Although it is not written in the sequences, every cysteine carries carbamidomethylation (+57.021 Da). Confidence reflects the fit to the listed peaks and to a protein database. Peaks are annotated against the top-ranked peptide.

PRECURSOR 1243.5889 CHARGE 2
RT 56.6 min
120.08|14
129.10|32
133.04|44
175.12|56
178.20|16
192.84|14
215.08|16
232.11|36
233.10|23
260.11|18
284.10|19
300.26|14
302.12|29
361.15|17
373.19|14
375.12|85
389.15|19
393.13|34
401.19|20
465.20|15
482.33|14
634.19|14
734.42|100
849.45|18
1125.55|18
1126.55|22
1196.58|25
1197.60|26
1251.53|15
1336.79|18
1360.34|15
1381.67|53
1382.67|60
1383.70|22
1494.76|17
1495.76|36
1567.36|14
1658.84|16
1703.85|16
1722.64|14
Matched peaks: 120.08 -> immonium F | 133.04 -> immonium C(cam) | 175.12 -> y1 | 215.08 -> b2-H2O | 232.11 -> int. CV-CO | 233.10 -> b2 | 260.11 -> int. CV | 361.15 -> int. TCV | 375.12 -> b3-H2O | 389.15 -> int. CVE | 393.13 -> b3 | 734.42 -> y6 | 849.45 -> y7 | 1125.55 -> y9 | 1126.55 -> y9 isotope | 1196.58 -> y10 | 1381.67 -> y12 | 1382.67 -> y12 isotope | 1494.76 -> y13
Peptide call: MTCVEQDKLGQAFEDAFEVLR
Match probability: 90%
Modifications: only the fixed ones
Elemental formula: C107H168N28O36S2
Monoisotopic mass: 2485.1617 Da
Precursor error: +0.6 ppm
Bonds covered: 9 of 20
Measured neutral mass: 2485.163 Da

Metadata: Conditions of this sample: run type: standard. Peptides were fragmented with HCD. The peptides are synthetic standards.